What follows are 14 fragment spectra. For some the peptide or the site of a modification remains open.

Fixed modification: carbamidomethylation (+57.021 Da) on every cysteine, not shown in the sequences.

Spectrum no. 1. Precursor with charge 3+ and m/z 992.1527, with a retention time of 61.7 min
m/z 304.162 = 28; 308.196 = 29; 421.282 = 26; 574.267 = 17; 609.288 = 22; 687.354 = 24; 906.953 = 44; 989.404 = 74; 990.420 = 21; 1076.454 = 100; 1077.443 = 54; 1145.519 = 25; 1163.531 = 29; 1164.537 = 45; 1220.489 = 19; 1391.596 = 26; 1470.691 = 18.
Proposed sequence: AHLDHIPDYTPPLLTTISPEQESDER, probability 60%
Measured neutral mass: 2973.436 Da
Fragment ions: 304.162 y2, 308.196 internal PPL, 574.267 b5, 687.354 b6, 989.404 y8, 1076.454 y9, 1145.519 b10-H2O, 1163.531 b10, 1391.596 y12

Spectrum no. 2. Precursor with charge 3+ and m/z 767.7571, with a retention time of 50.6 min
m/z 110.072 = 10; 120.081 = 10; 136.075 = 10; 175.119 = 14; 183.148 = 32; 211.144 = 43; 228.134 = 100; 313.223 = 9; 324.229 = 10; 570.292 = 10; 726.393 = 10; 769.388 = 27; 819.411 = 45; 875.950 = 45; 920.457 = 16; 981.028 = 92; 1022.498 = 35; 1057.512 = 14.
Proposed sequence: AGVLPLLTGAITHHGHHTDVVR, probability 90%
Measured neutral mass: 2300.249 Da | Stretches of unproven order: A1-V3, P5-L6, T8-H13, G15-H16, H17-V21
Fragment ions: 110.072 H immonium, 175.119 y1, 183.148 internal LP-CO, 211.144 internal LP, 228.134 b3, 324.229 internal LPL, 726.393 y6, 819.411 y15(2+), 875.950 y16(2+), 920.457 y8, 981.028 y18(2+), 1057.512 y9

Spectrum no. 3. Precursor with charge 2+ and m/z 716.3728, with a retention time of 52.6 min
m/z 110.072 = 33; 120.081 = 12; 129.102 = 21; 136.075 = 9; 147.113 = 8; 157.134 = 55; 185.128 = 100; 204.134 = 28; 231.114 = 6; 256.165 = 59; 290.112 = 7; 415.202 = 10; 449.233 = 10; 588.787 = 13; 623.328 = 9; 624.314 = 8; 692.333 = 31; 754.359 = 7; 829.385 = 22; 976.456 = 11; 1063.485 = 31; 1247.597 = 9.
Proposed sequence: ALALSFHGWSGTGK, probability 99%
Measured neutral mass: 1430.731 Da | Stretches of unproven order: A1-L2, G8-W9, S10-T12
Fragment ions: 110.072 H immonium, 120.081 F immonium, 129.102 y1-H2O, 147.113 y1, 157.134 a2, 185.128 b2, 204.134 y2, 256.165 b3, 415.202 y8(2+), 449.233 y5, 588.787 y11(2+), 624.314 y12(2+), 692.333 y7, 829.385 y8, 976.456 y9, 1063.485 y10, 1247.597 y12

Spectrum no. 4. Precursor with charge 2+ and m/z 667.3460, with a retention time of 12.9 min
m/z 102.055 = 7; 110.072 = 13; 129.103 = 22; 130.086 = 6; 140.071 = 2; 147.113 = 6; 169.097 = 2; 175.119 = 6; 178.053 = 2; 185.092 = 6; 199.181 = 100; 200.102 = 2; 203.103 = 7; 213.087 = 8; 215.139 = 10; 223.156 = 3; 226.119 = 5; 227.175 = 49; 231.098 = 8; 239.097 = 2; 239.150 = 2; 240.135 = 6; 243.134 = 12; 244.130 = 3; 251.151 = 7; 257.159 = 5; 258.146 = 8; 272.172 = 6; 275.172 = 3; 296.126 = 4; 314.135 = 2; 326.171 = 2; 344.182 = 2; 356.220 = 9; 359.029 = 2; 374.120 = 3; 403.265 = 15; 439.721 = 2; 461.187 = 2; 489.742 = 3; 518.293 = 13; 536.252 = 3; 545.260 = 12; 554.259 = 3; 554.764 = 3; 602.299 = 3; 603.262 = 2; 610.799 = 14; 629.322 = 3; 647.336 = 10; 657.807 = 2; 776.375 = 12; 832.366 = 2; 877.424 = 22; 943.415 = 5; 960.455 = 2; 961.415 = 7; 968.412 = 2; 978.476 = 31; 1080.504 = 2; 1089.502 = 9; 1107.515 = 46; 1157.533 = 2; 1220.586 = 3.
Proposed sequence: LLETTEEDKQK, probability 99%
Measured neutral mass: 1332.677 Da | Stretches of unproven order: none
Fragment ions: 102.055 E immonium, 129.103 y1-H2O, 130.086 y1-NH3, 147.113 y1, 185.092 internal TT-H2O, 199.181 a2, 203.103 internal TT, 213.087 internal ET-H2O, 215.139 internal LE-CO, 227.175 b2, 231.098 internal ET, 243.134 internal LE, 244.130 internal DK, 257.159 y2-H2O, 258.146 y2-NH3, 275.172 y2, 326.171 internal LET-H2O, 344.182 internal LET, 356.220 b3, 374.120 internal EED, 403.265 y3, 461.187 internal ETTE, 489.742 y8(2+), 518.293 y4, 545.260 y9-H2O(2+), 554.259 y9(2+), 554.764 y9(2+)+i, 602.299 y10-NH3(2+), 610.799 y10(2+), 629.322 y5-H2O, 647.336 y5, 776.375 y6, 877.424 y7, 960.455 y8-H2O, 978.476 y8, 1089.502 y9-H2O, 1107.515 y9, 1220.586 y10

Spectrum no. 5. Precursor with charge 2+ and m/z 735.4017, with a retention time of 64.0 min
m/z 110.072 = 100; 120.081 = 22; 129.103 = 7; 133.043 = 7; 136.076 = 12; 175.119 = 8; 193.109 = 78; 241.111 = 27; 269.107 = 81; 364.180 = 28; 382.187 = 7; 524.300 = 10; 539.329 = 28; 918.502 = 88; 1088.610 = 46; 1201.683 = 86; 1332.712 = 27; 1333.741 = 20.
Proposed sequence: HMLGLPSTLFTPR, probability 90%
Measured neutral mass: 1468.789 Da | Stretches of unproven order: G4-L5, P6-P12
Fragment ions: 110.072 H immonium, 120.081 F immonium, 175.119 y1, 241.111 a2, 269.107 b2, 364.180 b3-H2O, 382.187 b3, 918.502 y8, 1088.610 y10, 1201.683 y11, 1332.712 y12

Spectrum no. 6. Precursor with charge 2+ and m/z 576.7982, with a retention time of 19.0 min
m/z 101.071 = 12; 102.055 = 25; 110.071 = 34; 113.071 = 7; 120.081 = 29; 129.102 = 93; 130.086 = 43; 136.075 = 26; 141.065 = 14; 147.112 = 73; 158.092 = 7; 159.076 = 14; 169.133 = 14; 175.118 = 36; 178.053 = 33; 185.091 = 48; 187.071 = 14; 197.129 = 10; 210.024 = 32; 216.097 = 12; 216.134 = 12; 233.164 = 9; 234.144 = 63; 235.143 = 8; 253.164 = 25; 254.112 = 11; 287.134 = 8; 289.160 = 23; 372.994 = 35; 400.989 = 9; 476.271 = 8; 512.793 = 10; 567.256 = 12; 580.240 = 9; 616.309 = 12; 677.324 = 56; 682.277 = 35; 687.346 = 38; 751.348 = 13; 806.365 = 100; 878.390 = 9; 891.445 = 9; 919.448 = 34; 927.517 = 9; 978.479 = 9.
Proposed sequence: IRYEDEISK, probability 80%
Measured neutral mass: 1151.582 Da
Fragment ions: 102.055 E immonium, 129.102 y1-H2O, 130.086 y1-NH3, 136.075 Y immonium, 147.112 y1, 216.134 y2-H2O, 234.144 y2, 253.164 b2-NH3, 476.271 y4, 677.324 b5, 806.365 b6, 919.448 b7

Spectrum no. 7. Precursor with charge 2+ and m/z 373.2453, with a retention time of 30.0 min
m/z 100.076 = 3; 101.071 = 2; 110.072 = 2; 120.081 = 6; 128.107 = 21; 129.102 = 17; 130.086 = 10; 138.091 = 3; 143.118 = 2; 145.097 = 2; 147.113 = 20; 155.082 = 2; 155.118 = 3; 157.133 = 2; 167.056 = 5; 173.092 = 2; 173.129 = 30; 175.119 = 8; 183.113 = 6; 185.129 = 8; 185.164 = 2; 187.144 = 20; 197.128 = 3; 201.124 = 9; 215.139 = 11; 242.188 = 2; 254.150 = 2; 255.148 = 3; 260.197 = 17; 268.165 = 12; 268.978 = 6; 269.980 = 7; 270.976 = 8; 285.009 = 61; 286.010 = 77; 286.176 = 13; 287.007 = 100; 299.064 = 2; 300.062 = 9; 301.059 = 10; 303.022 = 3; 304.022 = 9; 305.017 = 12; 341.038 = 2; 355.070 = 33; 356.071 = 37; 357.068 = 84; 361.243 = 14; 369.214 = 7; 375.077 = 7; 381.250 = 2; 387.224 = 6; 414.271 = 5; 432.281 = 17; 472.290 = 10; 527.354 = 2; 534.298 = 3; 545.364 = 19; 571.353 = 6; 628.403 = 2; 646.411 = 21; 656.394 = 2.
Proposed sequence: VTLATLK, probability 98%
Measured neutral mass: 744.476 Da | Stretches of unproven order: none
Fragment ions: 129.102 y1-H2O, 130.086 y1-NH3, 147.113 y1, 173.129 a2, 183.113 b2-H2O, 201.124 b2, 260.197 y2, 268.165 internal TLA-H2O, 286.176 internal TLA, 361.243 y3, 387.224 internal TLAT, 414.271 y4-H2O, 432.281 y4, 527.354 y5-H2O, 545.364 y5, 628.403 y6-H2O, 646.411 y6

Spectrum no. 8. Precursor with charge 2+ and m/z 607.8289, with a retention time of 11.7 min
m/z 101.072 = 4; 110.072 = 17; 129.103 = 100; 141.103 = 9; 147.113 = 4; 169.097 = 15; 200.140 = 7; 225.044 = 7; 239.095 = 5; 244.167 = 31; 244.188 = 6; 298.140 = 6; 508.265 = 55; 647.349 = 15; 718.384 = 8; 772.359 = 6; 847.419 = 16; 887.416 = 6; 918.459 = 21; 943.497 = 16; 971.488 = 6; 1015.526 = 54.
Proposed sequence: KNLNREDTPK, probability 60%
Measured neutral mass: 1213.643 Da
Fragment ions: 129.103 y1-H2O, 147.113 y1, 244.167 y2, 943.497 a8, 971.488 b8

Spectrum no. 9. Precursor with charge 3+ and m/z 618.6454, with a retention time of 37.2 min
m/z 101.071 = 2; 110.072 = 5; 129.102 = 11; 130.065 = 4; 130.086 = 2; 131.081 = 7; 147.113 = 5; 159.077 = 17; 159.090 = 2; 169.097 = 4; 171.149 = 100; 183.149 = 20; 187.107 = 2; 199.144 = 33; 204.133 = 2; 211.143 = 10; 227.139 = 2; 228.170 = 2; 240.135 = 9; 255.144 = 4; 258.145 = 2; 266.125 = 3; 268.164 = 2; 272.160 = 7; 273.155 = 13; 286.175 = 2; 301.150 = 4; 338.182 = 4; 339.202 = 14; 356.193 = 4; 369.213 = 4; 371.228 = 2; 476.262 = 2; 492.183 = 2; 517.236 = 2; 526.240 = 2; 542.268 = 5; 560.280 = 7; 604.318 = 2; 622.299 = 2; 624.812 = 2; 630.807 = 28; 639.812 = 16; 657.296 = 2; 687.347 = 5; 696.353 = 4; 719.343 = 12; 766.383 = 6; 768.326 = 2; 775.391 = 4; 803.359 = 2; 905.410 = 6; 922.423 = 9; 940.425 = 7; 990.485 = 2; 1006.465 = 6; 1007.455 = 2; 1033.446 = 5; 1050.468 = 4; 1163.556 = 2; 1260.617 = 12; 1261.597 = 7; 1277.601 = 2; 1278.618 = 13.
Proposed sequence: unidentified
Measured neutral mass: 1852.914 Da

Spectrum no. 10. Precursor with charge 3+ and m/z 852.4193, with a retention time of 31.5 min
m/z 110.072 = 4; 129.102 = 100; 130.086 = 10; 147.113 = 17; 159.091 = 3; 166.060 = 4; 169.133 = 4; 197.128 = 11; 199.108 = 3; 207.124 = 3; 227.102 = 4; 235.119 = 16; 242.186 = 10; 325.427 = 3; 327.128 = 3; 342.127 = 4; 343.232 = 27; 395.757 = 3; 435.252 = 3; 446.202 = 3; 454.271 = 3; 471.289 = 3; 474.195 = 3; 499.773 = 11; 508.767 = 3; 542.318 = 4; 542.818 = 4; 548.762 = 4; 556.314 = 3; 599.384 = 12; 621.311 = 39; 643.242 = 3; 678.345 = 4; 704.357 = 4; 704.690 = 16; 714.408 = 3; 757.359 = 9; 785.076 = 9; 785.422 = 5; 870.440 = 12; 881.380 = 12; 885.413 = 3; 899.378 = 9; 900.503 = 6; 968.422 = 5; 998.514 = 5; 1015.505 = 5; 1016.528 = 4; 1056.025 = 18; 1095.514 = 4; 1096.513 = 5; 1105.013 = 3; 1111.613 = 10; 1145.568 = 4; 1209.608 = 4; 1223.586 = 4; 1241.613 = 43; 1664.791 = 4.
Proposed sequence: not identified
Measured neutral mass: 2554.236 Da

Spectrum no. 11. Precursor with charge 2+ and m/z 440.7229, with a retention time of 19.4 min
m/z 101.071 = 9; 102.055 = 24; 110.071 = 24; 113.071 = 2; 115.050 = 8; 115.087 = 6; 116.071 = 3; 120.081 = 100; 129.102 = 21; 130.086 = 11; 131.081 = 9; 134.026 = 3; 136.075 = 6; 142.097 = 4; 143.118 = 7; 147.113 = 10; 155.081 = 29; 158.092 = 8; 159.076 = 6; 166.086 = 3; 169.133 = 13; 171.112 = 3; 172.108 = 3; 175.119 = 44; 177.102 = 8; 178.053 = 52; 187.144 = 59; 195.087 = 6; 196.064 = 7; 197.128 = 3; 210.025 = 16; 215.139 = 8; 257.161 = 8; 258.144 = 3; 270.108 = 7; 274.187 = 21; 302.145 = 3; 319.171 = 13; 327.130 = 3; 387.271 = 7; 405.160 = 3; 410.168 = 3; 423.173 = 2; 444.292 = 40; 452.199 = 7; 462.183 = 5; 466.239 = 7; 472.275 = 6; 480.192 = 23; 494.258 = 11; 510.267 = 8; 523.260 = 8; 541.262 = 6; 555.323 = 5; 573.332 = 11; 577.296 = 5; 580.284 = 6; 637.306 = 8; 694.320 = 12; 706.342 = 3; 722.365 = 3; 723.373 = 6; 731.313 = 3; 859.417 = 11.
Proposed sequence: no reliable match
Measured neutral mass: 879.431 Da

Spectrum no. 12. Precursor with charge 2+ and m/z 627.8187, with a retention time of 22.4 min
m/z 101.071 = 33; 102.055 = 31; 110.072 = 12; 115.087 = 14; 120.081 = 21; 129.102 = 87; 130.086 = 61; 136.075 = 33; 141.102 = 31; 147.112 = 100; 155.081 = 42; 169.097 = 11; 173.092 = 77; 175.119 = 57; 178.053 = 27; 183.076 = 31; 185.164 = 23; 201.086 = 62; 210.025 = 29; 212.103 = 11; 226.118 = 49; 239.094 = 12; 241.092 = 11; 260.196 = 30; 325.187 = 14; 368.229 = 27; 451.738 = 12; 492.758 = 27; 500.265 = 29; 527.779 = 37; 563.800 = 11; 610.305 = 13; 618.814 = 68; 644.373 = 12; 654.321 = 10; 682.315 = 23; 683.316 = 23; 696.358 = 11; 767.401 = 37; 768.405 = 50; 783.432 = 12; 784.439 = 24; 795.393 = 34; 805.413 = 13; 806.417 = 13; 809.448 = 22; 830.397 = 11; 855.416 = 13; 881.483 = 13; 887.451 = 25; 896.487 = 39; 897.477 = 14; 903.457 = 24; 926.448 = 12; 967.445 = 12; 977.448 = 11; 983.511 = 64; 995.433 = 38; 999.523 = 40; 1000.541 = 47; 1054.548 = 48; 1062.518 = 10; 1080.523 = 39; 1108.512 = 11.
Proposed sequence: unassigned
Measured neutral mass: 1253.623 Da

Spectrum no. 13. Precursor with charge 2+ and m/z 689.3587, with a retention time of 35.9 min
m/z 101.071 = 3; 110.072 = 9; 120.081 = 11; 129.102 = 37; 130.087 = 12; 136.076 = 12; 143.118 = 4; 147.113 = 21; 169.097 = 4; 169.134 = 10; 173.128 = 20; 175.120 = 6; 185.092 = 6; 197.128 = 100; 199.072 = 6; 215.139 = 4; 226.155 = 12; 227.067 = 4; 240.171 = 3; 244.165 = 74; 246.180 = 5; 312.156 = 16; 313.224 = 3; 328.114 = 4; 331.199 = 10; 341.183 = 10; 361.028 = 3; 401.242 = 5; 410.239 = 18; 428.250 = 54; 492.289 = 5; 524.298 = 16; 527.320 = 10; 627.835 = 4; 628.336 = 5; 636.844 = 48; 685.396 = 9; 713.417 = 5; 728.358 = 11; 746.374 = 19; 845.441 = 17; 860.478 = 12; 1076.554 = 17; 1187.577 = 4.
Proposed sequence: none found
Measured neutral mass: 1376.703 Da

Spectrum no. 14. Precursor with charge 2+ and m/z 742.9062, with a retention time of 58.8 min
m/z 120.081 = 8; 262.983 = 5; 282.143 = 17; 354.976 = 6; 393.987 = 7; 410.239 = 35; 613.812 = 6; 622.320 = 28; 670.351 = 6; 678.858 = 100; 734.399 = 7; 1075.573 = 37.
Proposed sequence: unknown
Measured neutral mass: 1483.798 Da

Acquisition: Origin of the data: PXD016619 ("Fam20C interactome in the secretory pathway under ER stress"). Derived from Homo sapiens. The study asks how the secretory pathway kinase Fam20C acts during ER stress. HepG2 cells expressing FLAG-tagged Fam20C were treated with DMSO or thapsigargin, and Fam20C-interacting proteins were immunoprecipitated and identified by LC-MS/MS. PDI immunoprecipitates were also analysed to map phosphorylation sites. Sample conditions: strain: HepG2; material: cells; genotype: FLAG-tagged Fam20C overexpression; extract: anti-FLAG immunoprecipitation, in-gel digest. Peptides were generated by digestion with trypsin. Mass spectrometer: Q Exactive. Fragmentation method: HCD.